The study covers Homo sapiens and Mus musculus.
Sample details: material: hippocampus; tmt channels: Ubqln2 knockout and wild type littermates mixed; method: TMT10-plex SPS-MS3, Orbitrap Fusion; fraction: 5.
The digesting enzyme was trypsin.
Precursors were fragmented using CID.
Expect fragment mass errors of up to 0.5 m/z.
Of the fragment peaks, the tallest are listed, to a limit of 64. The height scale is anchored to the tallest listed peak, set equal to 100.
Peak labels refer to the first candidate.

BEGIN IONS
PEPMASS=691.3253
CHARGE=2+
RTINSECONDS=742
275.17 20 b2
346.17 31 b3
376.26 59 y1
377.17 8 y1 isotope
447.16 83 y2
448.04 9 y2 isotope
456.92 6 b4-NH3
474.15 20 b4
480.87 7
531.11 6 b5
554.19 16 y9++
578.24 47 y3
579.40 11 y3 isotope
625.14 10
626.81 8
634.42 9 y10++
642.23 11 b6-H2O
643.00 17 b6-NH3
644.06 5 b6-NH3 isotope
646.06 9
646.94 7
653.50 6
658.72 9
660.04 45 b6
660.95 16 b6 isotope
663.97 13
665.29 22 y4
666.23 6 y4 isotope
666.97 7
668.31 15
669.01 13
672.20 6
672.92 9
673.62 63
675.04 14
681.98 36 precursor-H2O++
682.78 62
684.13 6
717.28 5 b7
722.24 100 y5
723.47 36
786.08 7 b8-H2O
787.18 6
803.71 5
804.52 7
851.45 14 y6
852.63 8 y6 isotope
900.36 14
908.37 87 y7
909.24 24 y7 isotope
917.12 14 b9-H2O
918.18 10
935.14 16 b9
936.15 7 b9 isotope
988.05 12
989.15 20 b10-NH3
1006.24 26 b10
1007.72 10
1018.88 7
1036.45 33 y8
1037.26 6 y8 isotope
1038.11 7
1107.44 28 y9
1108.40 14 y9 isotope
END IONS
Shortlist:
#1 NC[Carbamidomethyl]AQGEGSMAK[TMT6plex], 99%
Modifications: carbamidomethylation on C2 and a TMT 6/10/11-plex tag on K11; Calculated mass: 1380.6329 Da; Mass error: +2.3 ppm; Backbone bonds with an ion: 10 of 10; Stretches of unproven order: none